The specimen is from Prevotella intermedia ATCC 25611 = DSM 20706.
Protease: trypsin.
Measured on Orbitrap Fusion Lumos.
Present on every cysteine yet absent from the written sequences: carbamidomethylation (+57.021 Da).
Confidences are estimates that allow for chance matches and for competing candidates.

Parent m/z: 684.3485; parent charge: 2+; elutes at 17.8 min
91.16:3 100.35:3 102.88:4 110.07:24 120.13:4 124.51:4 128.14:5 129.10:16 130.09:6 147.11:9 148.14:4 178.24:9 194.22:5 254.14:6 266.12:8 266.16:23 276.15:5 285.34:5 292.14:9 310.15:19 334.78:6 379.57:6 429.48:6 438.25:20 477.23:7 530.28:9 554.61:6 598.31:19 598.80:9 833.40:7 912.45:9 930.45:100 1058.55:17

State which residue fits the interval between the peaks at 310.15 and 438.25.
The residue matching the gap of 128.10 is lysine (K), residue mass 128.09.

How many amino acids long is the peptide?
Length: 13 residues.

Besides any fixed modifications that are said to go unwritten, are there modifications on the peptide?
None.

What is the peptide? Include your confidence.
ATHKPNELSGGEK (99%)

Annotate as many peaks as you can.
{"H immonium": 110.07, "y1-H2O": 129.10, "y1-NH3": 130.09, "y1": 147.11, "internal-HK": 266.16, "y2": 276.15, "b3-H2O": 292.14, "b3": 310.15, "b4": 438.25, "y5": 477.23, "y11++": 598.31, "y8": 833.40, "y9": 930.45, "y10": 1058.55}

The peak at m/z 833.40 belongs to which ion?
The peak at m/z 833.40 belongs to y8, i.e. the last 8 residues (NELSGGEK), charge 1+.

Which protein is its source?
Lipoprotein-releasing system ATP-binding protein LolD (CTM50_06390, A0A2D3NB91), residues 131 to 143 (not unique: other genes encoding it, 13).

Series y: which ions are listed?
y1, y2, y5, y8, y9, y10 and y11.